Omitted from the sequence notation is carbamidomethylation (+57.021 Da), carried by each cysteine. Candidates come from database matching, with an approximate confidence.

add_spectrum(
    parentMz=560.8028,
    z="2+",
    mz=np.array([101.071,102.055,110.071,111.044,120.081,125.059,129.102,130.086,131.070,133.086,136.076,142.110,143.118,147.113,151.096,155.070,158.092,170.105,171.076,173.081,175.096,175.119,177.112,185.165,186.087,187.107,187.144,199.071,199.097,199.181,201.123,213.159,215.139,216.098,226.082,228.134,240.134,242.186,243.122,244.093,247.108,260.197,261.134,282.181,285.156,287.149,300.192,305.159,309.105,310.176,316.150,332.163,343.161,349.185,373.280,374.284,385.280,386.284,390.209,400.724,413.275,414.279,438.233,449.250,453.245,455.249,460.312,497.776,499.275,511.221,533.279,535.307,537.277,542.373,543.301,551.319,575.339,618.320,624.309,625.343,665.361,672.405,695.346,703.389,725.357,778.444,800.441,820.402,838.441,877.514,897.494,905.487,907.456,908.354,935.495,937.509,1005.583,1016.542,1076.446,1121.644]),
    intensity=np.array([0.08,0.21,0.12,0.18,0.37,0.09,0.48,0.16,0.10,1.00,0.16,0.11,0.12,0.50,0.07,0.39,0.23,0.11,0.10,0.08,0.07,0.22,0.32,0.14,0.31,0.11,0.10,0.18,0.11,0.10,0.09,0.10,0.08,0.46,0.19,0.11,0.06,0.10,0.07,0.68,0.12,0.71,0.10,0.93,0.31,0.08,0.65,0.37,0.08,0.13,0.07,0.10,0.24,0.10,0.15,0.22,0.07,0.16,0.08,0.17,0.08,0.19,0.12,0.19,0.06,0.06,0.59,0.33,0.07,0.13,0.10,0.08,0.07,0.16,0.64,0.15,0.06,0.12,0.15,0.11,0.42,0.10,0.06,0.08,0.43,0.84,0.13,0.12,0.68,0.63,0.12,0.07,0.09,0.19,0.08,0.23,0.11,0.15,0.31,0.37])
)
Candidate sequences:
1. NEVLNLQYK [confident]
PTMs: none | Theoretical neutral mass: 1119.5924 Da | Mass error: -1.2 ppm | Explained intensity: 25% | Bonds covered: 7 of 8 | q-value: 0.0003 | Measured neutral mass: 1119.591 Da | Order taken from the database: N1-E2
Peak annotations: 101.071 is immonium Q, 102.055 is immonium E, 129.102 is y1-H2O, 130.086 is y1-NH3, 136.076 is immonium Y, 147.113 is y1, 216.098 is a2, 226.082 is b2-H2O, 244.093 is b2, 310.176 is y2, 343.161 is b3, 438.233 is y3, 551.319 is y4, 665.361 is y5, 778.444 is y6, 877.514 is y7

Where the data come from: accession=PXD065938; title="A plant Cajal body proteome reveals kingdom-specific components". The sample comes from Nicotiana benthamiana. The sample: material: leaf nuclear fractions and isolated Cajal bodies; extract: fluorescence-activated sorted nuclei and particles, crosslink reversed; method: label-free, Orbitrap Exploris 480, top20 HCD; pooled peak list. Protease: trypsin. Fragments with a clear isotope pattern were recalculated as singly charged ions.